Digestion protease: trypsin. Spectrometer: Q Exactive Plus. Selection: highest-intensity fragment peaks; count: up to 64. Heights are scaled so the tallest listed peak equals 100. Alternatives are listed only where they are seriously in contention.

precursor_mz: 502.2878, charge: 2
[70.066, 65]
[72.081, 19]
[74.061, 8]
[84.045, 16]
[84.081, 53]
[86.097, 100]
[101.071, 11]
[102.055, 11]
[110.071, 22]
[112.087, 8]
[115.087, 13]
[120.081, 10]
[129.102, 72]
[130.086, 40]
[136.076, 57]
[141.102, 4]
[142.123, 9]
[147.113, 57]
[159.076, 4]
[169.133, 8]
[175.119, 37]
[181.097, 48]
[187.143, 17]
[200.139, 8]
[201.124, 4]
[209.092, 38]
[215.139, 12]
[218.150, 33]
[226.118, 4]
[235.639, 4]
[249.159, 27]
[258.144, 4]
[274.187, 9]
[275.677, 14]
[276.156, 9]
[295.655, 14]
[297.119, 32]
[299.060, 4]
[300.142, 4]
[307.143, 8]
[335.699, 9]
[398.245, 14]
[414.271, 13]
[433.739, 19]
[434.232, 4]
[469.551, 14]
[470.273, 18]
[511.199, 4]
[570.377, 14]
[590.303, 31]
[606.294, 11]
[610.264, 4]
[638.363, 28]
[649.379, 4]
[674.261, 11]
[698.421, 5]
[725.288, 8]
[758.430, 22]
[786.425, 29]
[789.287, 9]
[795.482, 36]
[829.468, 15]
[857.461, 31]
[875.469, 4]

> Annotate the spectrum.
147.113 (y1 +K) | 218.150 (y2 +A) | 414.271 (y4 +PV) | 570.377 (y5 +R) | 795.482 (y7 +PQ) | 398.245 (y7++) | 209.092 (b2 +[-17.0265]-QP) | 590.303 (b5 +PQR) | 295.655 (b5++) | 786.425 (b7 +PV) | 857.461 (b8 +A) | 129.102 (y1-H2O) | 130.086 (y1-NH3) | 200.139 (y2-H2O) | 201.124 (y2-NH3) | 84.045 (a1) | 181.097 (a2) | 758.430 (a7) | 829.468 (a8) | 649.379 (PQRPVA internal) | 70.066 (immonium P) | 72.081 (immonium V) | 84.081 (immonium K-NH3) | 101.071 (immonium Q) | 112.087 (immonium R-NH3)

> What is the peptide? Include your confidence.
[-17.0265]-QPPQRPVAK
Conf.: high
Not ruled out: none close